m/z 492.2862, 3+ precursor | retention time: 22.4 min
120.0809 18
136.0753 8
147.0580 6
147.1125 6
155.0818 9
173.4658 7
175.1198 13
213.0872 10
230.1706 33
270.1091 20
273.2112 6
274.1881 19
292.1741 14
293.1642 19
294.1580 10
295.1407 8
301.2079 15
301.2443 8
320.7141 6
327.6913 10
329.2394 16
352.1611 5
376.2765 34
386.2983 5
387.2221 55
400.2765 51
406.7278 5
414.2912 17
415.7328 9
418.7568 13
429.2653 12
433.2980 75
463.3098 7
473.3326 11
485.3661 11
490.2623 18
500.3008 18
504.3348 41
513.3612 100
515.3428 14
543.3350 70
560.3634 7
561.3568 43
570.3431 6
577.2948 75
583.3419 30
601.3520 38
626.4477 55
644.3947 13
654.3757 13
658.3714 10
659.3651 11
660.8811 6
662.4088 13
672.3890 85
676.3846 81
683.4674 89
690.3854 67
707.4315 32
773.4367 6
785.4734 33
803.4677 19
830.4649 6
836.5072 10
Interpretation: (+229.16)-GAAATALLSSEVR
Posterior probability: 98%
Molecular formula: C60[13C]4H112N17[15N]O21 | Calculated mass: 1473.8354 Da | Share of listed intensity explained: 31% | Cleavages seen: 9 of 12 | Source protein: S1 motif domain-containing protein (CHLRE_12g490000v5, A0A2K3D261) | Taxon: Chlamydomonas reinhardtii | Measured neutral mass: 1473.837 Da
Identified fragments:
120.0809 18 ?
136.0753 8 ?
147.0580 6 ?
147.1125 6 ?
155.0818 9 ?
173.4658 7 ?
175.1198 13 y1
213.0872 10 ?
230.1706 33 intact tag
270.1091 20 ?
273.2112 6 ?
274.1881 19 y2
292.1741 14 ?
293.1642 19 ?
294.1580 10 ?
295.1407 8 ?
301.2079 15 ?
301.2443 8 ?
320.7141 6 ?
327.6913 10 ?
329.2394 16 ?
352.1611 5 ?
376.2765 34 ?
386.2983 5 ?
387.2221 55 ?
400.2765 51 ?
406.7278 5 ?
414.2912 17 ?
415.7328 9 ?
418.7568 13 ?
429.2653 12 b3
433.2980 75 ?
463.3098 7 ?
473.3326 11 ?
485.3661 11 ?
490.2623 18 y4
500.3008 18 b4
504.3348 41 ?
513.3612 100 ?
515.3428 14 ?
543.3350 70 ?
560.3634 7 ?
561.3568 43 ?
570.3431 6 ?
577.2948 75 y5
583.3419 30 b5-H2O
601.3520 38 b5
626.4477 55 ?
644.3947 13 a6
654.3757 13 b6-H2O
658.3714 10 ?
659.3651 11 ?
660.8811 6 ?
662.4088 13 ?
672.3890 85 b6
676.3846 81 ?
683.4674 89 ?
690.3854 67 y6
707.4315 32 ?
773.4367 6 ?
785.4734 33 b7
803.4677 19 y7
830.4649 6 ?
836.5072 10 ?

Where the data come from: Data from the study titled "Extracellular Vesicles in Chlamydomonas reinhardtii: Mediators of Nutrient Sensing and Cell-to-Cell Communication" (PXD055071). The material is from Chlamydomonas reinhardtii. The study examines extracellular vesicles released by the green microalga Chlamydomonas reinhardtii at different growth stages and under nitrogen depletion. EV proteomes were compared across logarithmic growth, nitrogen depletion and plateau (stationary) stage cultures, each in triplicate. The sample: material: extracellular vesicles from culture medium. Digest: trypsin. Mass spectrometer: Orbitrap Fusion. Fragmentation method: HCD.